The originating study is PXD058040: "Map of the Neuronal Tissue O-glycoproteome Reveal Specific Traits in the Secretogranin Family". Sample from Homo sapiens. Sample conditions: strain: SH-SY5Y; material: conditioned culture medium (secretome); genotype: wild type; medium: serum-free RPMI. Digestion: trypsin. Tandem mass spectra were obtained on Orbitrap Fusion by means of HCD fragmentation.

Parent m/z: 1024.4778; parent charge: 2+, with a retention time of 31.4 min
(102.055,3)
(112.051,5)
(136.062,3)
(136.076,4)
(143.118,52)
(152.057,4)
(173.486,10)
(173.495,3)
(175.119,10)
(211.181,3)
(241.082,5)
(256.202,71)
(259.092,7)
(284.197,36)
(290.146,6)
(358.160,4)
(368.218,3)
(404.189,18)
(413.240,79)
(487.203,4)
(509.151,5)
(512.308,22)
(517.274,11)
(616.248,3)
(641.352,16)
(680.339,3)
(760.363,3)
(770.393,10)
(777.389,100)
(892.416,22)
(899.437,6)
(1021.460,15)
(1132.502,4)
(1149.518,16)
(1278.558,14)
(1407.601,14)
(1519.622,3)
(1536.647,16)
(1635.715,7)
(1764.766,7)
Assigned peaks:
* 175.12 = y1
* 290.15 = y2
* 404.19 = y3
* 517.27 = y4
* 680.34 = y5
* 777.39 = y6
* 892.42 = y7
* 1021.46 = y8
* 1149.52 = y9
* 1278.56 = y10
* 1407.60 = y11
* 1536.65 = y12
* 1635.72 = y13
* 1764.77 = y14
* 284.20 = b2
* 413.24 = b3
* 512.31 = b4
* 641.35 = b5
* 770.39 = b6
* 899.44 = b7
* 760.36 = y6-NH3
* 1519.62 = y12-NH3
* 143.12 = a1
* 256.20 = a2
* 241.08 = internal EE-H2O
* 259.09 = internal EE
* 358.16 = internal EVE
* 487.20 = internal EVEE
* 102.06 = imm. E
* 136.08 = imm. Y
Proposed sequence: [Carbamidomethyl]-IIEVEEEQEDPYLNDR
P(correct): 75%
Other candidates: n/a